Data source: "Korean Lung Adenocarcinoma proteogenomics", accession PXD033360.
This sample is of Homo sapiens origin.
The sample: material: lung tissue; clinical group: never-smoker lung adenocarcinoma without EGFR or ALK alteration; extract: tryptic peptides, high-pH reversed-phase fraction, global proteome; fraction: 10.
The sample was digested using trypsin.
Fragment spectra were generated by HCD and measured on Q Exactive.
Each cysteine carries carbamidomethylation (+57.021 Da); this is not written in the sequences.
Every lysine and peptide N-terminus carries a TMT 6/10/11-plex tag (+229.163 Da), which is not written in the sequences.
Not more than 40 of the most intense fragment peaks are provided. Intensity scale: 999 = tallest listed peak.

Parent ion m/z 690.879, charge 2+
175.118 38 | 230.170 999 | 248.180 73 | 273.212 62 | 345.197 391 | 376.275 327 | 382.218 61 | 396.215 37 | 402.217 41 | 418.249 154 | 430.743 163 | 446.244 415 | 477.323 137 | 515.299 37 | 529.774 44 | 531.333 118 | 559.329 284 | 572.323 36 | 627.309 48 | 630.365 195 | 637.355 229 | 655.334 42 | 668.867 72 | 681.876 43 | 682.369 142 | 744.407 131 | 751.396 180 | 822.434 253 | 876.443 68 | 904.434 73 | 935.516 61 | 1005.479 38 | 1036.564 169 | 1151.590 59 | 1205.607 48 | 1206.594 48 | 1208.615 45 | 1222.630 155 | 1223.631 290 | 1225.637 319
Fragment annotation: y1 at 376.28, y2 at 477.32, y3 at 637.36, y4 at 751.40, y5 at 822.43, y6 at 935.52, y7 at 1036.56, b1 at 345.20, b2 at 446.24, b3 at 559.33, b4 at 630.37, b5 at 744.41, b6 at 904.43, b7 at 1005.48, a2 at 418.25, a3 at 531.33, a6 at 876.44, p-H2O²⁺ at 681.88, p-NH3²⁺ at 682.37, whole tag at 230.17
Assignment: DTLANCTK - near certain, 99%
Molecular formula: C52[13C]8H103N13[15N]2O19S | Matched intensity: 72% | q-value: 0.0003 | Source protein: Rho guanine nucleotide exchange factor 2 (ARHGEF2, Q92974) | Location: 81-88 | Order not fixed by the main ion series: none